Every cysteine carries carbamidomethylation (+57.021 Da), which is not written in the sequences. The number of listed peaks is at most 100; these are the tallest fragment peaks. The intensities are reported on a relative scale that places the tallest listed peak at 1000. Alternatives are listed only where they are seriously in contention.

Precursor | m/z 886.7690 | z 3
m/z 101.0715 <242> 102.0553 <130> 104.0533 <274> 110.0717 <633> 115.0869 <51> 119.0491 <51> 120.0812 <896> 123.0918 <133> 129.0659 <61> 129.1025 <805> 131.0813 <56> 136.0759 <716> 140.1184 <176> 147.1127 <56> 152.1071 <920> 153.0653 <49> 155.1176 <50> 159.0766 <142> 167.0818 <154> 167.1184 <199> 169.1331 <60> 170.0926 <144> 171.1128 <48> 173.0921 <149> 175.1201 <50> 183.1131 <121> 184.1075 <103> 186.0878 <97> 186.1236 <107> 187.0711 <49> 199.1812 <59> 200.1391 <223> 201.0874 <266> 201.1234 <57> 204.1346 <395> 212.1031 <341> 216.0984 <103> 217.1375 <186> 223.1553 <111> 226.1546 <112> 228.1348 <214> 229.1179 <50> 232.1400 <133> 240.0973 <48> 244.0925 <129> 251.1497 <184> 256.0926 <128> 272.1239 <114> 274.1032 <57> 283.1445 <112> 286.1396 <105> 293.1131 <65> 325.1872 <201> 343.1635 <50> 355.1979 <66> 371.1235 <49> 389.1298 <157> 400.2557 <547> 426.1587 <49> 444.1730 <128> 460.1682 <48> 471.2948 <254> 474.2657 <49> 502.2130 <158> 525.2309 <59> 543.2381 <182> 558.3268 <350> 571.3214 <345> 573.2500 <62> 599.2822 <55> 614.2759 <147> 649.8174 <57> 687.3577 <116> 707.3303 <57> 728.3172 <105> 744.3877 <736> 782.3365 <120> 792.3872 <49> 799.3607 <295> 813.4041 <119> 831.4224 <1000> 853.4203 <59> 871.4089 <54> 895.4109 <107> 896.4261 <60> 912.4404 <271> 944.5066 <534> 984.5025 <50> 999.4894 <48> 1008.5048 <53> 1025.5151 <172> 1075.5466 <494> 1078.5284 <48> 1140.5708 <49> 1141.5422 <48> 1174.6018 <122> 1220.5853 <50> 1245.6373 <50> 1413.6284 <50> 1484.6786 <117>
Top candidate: AEAGDVANAILDGTDAVMLSGESAK[Crotonyl]GK
Chance of being right: 0.99
Calculated monoisotopic mass: 2657.2854 Da
Precursor error: -0.1 ppm
Matched intensity: 58%
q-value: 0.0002
Protein's organism: Escherichia coli
Order not fixed by the main ion series: A1-E2, G4-D5, G13-D15
Fragment assignments:
mz,ion
147.1127,y1
204.1346,y2
400.2557,y3
471.2948,y4
558.3268,y5
687.3577,y6
744.3877,y7
831.4224,y8
944.5066,y9
1075.5466,y10
1174.6018,y11
1245.6373,y12
201.0874,b2
272.1239,b3
444.1730,b5
543.2381,b6
614.2759,b7
728.3172,b8
799.3607,b9
912.4404,b10
1025.5151,b11
1140.5708,b12
1413.6284,b15
1484.6786,b16
129.1025,y1-H2O
186.1236,y2-H2O
813.4041,y8-H2O
1220.5853,y25-H2O++
426.1587,b5-H2O
525.2309,b6-H2O
782.3365,b9-NH3
895.4109,b10-NH3
1008.5048,b11-NH3
173.0921,a2
101.0715,internal AG-CO
129.0659,internal AG
131.0813,internal GT-CO
159.0766,internal GT
171.1128,internal VA
183.1131,internal LS-H2O
186.0878,internal AN
187.0711,internal DA
201.1234,internal LS
229.1179,internal LD
244.0925,internal AGD
256.0926,internal DGT-H2O
274.1032,internal DGT
286.1396,internal DVA
325.1872,internal AK[Crotonyl]G
343.1635,internal AGDV
355.1979,internal SAK[Crotonyl]
389.1298,internal DGTD
102.0553,E immonium
104.0533,M immonium

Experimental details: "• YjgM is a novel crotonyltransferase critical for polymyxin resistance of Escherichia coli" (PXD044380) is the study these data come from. Species: Escherichia coli. Recorded for this sample: material: whole-cell protein; genotype: wild type; extract: crotonyl-lysine peptide enrichment. Protein cleavage by trypsin. Recorded with HCD fragmentation (instrument: Q Exactive).